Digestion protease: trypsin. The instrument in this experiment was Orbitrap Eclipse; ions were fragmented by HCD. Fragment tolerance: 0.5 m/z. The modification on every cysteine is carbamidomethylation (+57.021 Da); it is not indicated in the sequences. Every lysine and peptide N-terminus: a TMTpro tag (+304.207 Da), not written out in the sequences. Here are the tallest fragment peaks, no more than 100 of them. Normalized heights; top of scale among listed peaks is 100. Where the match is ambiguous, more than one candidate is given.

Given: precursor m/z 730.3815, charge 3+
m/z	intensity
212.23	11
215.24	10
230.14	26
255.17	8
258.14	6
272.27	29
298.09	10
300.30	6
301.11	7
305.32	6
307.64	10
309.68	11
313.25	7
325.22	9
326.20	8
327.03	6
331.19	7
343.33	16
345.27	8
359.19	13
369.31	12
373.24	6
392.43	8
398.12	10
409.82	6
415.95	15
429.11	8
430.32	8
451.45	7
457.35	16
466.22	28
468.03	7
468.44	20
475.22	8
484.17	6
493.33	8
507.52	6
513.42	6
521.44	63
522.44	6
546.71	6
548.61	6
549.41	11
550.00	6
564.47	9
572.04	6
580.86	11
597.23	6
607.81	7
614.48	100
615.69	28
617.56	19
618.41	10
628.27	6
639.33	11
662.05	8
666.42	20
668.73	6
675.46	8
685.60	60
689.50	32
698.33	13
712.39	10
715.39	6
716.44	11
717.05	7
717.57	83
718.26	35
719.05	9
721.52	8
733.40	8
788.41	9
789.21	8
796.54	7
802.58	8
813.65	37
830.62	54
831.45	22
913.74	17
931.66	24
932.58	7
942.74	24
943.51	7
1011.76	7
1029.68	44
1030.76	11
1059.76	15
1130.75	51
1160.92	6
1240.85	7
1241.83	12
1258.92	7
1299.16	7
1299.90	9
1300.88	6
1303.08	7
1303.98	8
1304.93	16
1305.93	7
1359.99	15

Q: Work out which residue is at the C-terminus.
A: It is arginine (R).

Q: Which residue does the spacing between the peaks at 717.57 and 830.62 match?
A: The separation is 113.05, consistent with leucine or isoleucine (L/I) at residue mass 113.08.

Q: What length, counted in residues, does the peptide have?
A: The peptide is 18 residues long.

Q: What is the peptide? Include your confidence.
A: SEPVLTQTSEQAPSSAPR, 99%

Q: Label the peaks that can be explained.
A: {"y2": 272.27, "y3": 343.33, "y4": 430.32, "y6": 614.48, "y7": 685.60, "y8": 813.65, "y9": 942.74, "y10": 1029.68, "y11": 1130.75, "b1": 392.43, "b2": 521.44, "b4": 717.57, "b5": 830.62, "b6": 931.66, "b7": 1059.76, "b8": 1160.92, "y8-NH3": 796.54, "b6-H2O": 913.74, "b2 M+1": 522.44, "b5 M+1": 831.45, "b6 M+1": 932.58, "y10 M+1": 1030.76}